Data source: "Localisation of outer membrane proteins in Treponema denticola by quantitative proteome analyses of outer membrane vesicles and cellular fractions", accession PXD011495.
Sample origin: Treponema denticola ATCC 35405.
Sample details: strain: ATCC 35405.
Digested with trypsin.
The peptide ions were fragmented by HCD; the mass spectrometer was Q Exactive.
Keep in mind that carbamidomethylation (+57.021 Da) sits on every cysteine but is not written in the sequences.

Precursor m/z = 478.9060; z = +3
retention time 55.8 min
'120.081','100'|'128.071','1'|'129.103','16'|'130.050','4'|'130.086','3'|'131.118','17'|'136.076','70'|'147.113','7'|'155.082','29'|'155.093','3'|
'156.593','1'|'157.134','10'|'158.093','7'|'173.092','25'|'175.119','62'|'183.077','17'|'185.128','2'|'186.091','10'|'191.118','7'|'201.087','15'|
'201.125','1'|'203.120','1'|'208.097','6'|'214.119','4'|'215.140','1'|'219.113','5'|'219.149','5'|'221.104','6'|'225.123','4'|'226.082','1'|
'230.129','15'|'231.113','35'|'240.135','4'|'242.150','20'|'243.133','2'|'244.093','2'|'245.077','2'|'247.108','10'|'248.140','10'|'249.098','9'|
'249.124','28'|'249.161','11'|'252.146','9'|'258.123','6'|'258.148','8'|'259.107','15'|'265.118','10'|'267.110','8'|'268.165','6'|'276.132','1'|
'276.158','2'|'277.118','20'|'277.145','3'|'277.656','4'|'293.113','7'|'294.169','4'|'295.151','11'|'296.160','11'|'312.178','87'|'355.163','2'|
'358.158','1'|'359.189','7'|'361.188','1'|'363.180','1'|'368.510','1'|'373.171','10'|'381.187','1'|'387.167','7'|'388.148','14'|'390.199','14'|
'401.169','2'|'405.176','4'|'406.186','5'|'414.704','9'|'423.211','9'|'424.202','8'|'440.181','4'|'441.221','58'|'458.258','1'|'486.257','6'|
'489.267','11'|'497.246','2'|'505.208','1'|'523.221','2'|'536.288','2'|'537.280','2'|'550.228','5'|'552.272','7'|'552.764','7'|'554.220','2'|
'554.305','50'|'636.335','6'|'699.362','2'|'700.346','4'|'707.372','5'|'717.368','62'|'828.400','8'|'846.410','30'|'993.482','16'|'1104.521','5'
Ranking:
1) EALQFEYIEHR	0.99
Molecular formula: C65H95N17O20; Theoretical neutral mass: 1433.6939 Da; Mass error: +1.6 ppm; Explained intensity: 71%; Backbone bonds with an ion: 8 of 10; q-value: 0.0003; Protein: Tyrosine phenol-lyase (tpl, Q73NN4); Taxon: Treponema denticola; Order not shown by the fragments: E1-A2, L3-Q4
Fragment assignments:
| m/z | ion |
|---|---|
| 120.081 | immonium F |
| 136.076 | immonium Y |
| 156.593 | y2^2+ |
| 157.134 | internal AL-28 |
| 158.093 | y1-17 |
| 173.092 | a2 |
| 175.119 | y1 |
| 183.077 | b2-18 |
| 185.128 | internal AL |
| 201.087 | b2 |
| 215.140 | internal IE-28 |
| 225.123 | internal IE-18 |
| 242.150 | internal LQ |
| 243.133 | internal IE |
| 249.098 | internal EH-18 |
| 249.124 | internal FE-28 |
| 259.107 | internal FE-18 |
| 265.118 | internal EY-28 |
| 267.110 | internal EH |
| 277.118 | internal FE |
| 277.656 | y4^2+ |
| 293.113 | internal EY |
| 294.169 | y2-18 |
| 295.151 | y2-17 |
| 296.160 | b3-18 |
| 312.178 | y2 |
| 359.189 | y5^2+ |
| 387.167 | internal QFE-18 |
| 405.176 | internal QFE |
| 414.704 | y6-18^2+ |
| 423.211 | y3-18 |
| 440.181 | internal FEY |
| 441.221 | y3 |
| 497.246 | y7^2+ |
| 537.280 | y4-17 |
| 552.272 | y8-18^2+ |
| 552.764 | y8-17^2+ |
| 554.305 | y4 |
| 699.362 | y5-18 |
| 700.346 | y5-17 |
| 717.368 | y5 |
| 828.400 | y6-18 |
| 846.410 | y6 |
| 993.482 | y7 |
| 1104.521 | y8-17 |
Further peaks fit a co-eluting peptide: IKEDLEAFVNEK (3+, m/z 478.92): y1 147.113, y2 276.158, y3 390.199, b4 486.257, y4 489.267, y5 636.335, y6 707.372